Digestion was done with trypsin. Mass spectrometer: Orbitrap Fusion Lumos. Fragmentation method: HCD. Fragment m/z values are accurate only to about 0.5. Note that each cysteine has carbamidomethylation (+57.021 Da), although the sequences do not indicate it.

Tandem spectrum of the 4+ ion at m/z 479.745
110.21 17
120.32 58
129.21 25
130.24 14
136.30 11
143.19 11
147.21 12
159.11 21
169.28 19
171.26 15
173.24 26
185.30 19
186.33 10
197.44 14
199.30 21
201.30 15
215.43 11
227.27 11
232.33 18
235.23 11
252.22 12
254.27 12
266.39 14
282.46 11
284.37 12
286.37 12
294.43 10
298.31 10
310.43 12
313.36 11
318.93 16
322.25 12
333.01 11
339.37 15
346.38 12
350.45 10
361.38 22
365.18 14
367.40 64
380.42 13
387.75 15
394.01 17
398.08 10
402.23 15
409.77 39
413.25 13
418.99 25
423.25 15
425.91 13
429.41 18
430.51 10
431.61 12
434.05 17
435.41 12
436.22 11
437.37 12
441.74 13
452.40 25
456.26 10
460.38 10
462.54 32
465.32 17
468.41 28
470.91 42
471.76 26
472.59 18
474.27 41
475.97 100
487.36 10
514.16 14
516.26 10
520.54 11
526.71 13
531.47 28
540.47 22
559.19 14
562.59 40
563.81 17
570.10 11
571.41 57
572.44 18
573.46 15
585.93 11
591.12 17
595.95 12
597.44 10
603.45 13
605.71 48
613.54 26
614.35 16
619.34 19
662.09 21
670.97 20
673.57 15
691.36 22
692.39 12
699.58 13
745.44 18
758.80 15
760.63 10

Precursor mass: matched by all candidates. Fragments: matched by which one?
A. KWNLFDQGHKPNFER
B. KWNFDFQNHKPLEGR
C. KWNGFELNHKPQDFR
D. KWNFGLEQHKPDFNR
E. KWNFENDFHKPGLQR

Option B: KWNFDFQNHKPLEGR.

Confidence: high
Peak identities: 110.21 imm. H, 120.32 imm. F, 159.11 imm. W, 232.33 y2, 361.38 y3, 418.99 y7²⁺, 429.41 b3, 474.27 y4, 475.97 y8²⁺, 562.59 b13³⁺, 571.41 y5, 572.44 y5 isotope, 613.54 y10²⁺, 670.97 y11²⁺, 673.57 b10²⁺, 691.36 b5, 692.39 b5 isotope, 699.58 y6